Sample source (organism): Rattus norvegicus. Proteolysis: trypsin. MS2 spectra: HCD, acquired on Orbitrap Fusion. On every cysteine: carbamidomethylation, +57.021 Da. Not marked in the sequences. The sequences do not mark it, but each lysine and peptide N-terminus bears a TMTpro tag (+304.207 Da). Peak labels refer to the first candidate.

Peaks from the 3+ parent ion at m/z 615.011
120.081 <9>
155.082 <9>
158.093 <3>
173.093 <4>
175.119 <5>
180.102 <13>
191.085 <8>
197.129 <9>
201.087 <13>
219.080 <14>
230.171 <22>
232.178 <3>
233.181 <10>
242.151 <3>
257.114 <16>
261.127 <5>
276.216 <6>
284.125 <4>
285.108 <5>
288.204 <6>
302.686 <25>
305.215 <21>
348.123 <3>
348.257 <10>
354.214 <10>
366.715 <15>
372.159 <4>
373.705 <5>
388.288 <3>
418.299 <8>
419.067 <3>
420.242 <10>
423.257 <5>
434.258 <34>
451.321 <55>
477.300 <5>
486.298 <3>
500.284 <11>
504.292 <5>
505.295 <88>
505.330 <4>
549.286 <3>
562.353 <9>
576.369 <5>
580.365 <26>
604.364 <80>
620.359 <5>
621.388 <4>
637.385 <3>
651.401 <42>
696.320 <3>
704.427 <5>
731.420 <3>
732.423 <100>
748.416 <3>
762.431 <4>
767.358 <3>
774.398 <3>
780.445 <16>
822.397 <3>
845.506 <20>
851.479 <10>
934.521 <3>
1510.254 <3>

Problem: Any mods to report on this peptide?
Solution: Yes, oxidation on M6.

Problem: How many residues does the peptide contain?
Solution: A total of 11 residues.

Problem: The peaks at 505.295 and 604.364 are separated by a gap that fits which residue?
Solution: The peaks are 99.069 apart, matching valine (V) with residue mass 99.068.

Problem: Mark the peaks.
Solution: y1 451.321 | y2 580.365 | y3 651.401 | y4 780.445 | y5 851.479 | b1 434.258 | b2 505.295 | b3 604.364 | b4 732.423 | b5 845.506 | y2-H2O 562.353 | y4-H2O 762.431 | y6-CH4SO 934.521 | a2 477.300 | a3 576.369 | a4 704.427 | internal AE-CO 173.093 | internal M(+15.99)A-CO 191.085 | internal AE 201.087 | internal M(+15.99)A 219.080 | internal QL 242.151 | internal LM(+15.99) 261.127 | internal M(+15.99)AE 348.123 | cleaved tag 305.215

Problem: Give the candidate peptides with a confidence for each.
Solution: EAVQLM(+15.99)AEAEK - very high

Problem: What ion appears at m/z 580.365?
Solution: The signal at m/z 580.365 corresponds to y2, namely the last 2 residues (EK), charge 1+.